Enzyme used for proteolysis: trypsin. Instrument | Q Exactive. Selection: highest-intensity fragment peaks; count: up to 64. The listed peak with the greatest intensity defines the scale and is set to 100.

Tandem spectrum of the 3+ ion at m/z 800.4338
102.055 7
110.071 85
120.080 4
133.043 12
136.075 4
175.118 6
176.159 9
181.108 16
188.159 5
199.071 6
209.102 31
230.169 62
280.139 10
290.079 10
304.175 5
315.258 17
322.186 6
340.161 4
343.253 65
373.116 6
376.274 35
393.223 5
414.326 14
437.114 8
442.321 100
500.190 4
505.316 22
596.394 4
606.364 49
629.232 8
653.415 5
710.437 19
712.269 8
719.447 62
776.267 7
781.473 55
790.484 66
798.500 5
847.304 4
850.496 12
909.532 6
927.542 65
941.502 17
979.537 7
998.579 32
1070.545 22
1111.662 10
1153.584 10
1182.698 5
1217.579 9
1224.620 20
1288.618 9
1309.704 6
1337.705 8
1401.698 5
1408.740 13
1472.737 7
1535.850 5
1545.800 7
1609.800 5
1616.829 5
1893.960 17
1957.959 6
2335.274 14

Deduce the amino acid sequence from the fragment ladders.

A neutral mass of 2398.280 Da follows from the precursor at m/z 800.4338 with charge 3+.

y series, C-terminal end first, starting from the mass of water plus a proton (19.018):
y1 376.274: +357.256 = K(+229.16)
y2 505.316: +129.042 = E
y3 606.364: +101.048 = T
y4 719.447: +113.083 = L/I
y5 790.484: +71.037 = A
y6 927.542: +137.058 = H
y7 998.579: +71.037 = A
y8 1111.662: +113.083 = L/I
y9 1182.698: +71.036 = A
y? 1957.959: +775.261 = a gap that this step does not resolve
Delta mass, final y ion to intact peptide (MH+): 441.33 = tentatively L/I + V, after taking off the terminal +229.16, order unknown

b-ion series, N-terminus onward, starting at 1.007 (a proton):
b1 343.253: +342.246 = L/I with the terminal +229.16
b2 442.321: +99.068 = V
b4 596.394: +154.073 = tentatively G + P, order unknown
b5 653.415: +57.021 = G
b6 710.437: +57.022 = G
b7 781.473: +71.036 = A
b8 941.502: +160.029 = C(+57.02)
b9 1070.545: +129.043 = E
b10 1217.579: +147.034 = M(+15.99)
b11 1288.618: +71.039 = A
b12 1401.698: +113.080 = L/I
b13 1472.737: +71.039 = A
b14 1609.800: +137.063 = H

From these steps alone: [+229.1629]-LV(154.073 Da)GGAC[+57.0215]EM[+15.9949]ALAHALTEK[+229.1629]. I and L are not distinguished.

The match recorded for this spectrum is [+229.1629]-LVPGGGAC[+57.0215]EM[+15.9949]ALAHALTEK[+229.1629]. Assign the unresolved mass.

PG accounts for the 154.073 gap (calc. 154.074).
Its calculated mass is 2398.275 Da, and the precursor gives 2398.280.

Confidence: confident, 99%
Annotated peaks: 102.055 [immonium E]; 110.071 [immonium H]; 133.043 [immonium C(cam)]; 181.108 [internal AH-CO]; 209.102 [internal AH]; 230.169 [intact tag]; 280.139 [internal AHA]; 290.079 [internal C[+57.0215]E]; 315.258 [a1]; 322.186 [internal LAH]; 340.161 [internal PGGGA]; 343.253 [b1]; 376.274 [y1]; 393.223 [internal ALAH]; 414.326 [a2]; 437.114 [internal C[+57.0215]EM[+15.9949]]; 442.321 [b2]; 500.190 [internal PGGGAC[+57.0215]]; 505.316 [y2]; 596.394 [b4]; 606.364 [y3]; 653.415 [b5]; 710.437 [b6]; 719.447 [y4]; 781.473 [b7]; 790.484 [y5]; 909.532 [y6-H2O]; 927.542 [y6]; 941.502 [b8]; 998.579 [y7]; 1070.545 [b9]; 1111.662 [y8]; 1153.584 [b10-CH4SO]; 1182.698 [y9]; 1217.579 [b10]; 1224.620 [b11-CH4SO]; 1288.618 [b11]; 1337.705 [b12-CH4SO]; 1401.698 [b12]; 1408.740 [b13-CH4SO]; 1472.737 [b13]; 1545.800 [b14-CH4SO]; 1609.800 [b14]; 1616.829 [b15-CH4SO]; 1893.960 [y17-CH4SO]; 1957.959 [y17]